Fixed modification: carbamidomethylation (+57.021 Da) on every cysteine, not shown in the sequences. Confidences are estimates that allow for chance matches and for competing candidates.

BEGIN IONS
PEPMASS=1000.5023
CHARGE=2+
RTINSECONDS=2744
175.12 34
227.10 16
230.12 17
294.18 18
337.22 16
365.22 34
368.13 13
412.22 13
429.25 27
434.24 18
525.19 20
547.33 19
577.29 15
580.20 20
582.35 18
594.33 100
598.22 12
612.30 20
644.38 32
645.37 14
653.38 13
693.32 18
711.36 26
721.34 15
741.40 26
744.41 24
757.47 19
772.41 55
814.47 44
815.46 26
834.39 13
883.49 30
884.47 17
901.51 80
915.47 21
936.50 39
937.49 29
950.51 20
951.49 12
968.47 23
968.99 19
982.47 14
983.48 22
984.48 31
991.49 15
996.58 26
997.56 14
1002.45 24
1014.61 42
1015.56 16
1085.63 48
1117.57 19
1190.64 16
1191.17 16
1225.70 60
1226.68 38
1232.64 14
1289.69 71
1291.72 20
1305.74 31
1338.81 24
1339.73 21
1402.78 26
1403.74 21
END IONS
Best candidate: YGM[Oxidation]TEIGM[Oxidation]ALSGPLTTAVR (prob. 0.99)
Modified residues: oxidation on M3 and oxidation on M8
Chemical formula: C85H142N22O29S2
Monoisotopic mass: 1998.9754 Da
Precursor mass error: +7.3 ppm
Bond coverage: 10 of 18
From protein: Malonate--CoA ligase ACSF3, mitochondrial (ACSF3, Q4G176)
Location: 355-373
Neutral mass: 1998.990 Da
Peaks accounted for: 175.12 y1, 368.13 b3, 429.25 y4-NH3, 547.33 y5, 598.22 b5, 757.47 y7, 814.47 y8, 883.49 y9-H2O, 901.51 y9, 991.49 prec-H2O^2, 996.58 y10-H2O, 1014.61 y10, 1085.63 y11, 1225.70 y13-CH4SO, 1289.69 y13, 1402.78 y14

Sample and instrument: The sample under study is from Homo sapiens. Recorded for this sample: material: kidney biopsy, formalin-fixed paraffin-embedded; clinical group: focal segmental glomerulosclerosis (children). The proteins underwent trypsin digestion. The fragmentation method was HCD, and the measurements were made on Q Exactive HF.